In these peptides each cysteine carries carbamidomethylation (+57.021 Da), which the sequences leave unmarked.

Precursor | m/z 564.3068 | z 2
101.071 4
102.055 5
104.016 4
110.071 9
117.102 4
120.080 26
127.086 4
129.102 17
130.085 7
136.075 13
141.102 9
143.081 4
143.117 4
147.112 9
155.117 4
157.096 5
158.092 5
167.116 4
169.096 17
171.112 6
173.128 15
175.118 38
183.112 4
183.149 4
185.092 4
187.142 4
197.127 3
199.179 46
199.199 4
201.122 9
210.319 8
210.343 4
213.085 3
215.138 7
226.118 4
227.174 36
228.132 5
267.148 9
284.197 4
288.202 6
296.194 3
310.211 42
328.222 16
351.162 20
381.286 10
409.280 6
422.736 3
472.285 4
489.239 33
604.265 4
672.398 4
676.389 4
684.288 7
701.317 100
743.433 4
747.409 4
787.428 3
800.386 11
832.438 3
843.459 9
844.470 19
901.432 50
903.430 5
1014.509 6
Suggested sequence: ILTVPDAQDR (almost certain, 99%)
Modifications: none
Formula: C48H82N14O17
Fragment matches:
101.071 4 imm. Q
102.055 5 ?
104.016 4 ?
110.071 9 ?
117.102 4 ?
120.080 26 ?
127.086 4 ?
129.102 17 ?
130.085 7 ?
136.075 13 ?
141.102 9 ?
143.081 4 ?
143.117 4 ?
147.112 9 ?
155.117 4 ?
157.096 5 ?
158.092 5 y1-17
167.116 4 ?
169.096 17 ?
171.112 6 ?
173.128 15 internal-TV-28
175.118 38 y1
183.112 4 internal-TV-18
183.149 4 ?
185.092 4 internal-PD-28
187.142 4 internal-LT-28
197.127 3 internal-VP
199.179 46 a2
199.199 4 ?
201.122 9 internal-TV
210.319 8 ?
210.343 4 ?
213.085 3 internal-PD
215.138 7 internal-LT
226.118 4 ?
227.174 36 b2
228.132 5 ?
267.148 9 ?
284.197 4 ?
288.202 6 ?
296.194 3 ?
310.211 42 b3-18
328.222 16 b3
351.162 20 y6(2+)
381.286 10 ?
409.280 6 b4-18
422.736 3 ?
472.285 4 ?
489.239 33 y4
604.265 4 y5
672.398 4 ?
676.389 4 ?
684.288 7 y6-17
701.317 100 y6
743.433 4 ?
747.409 4 ?
787.428 3 ?
800.386 11 y7
832.438 3 ?
843.459 9 ?
844.470 19 ?
901.432 50 y8
903.430 5 ?
1014.509 6 y9

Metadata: Protein cleavage by trypsin. Acquired on Q Exactive HF-X.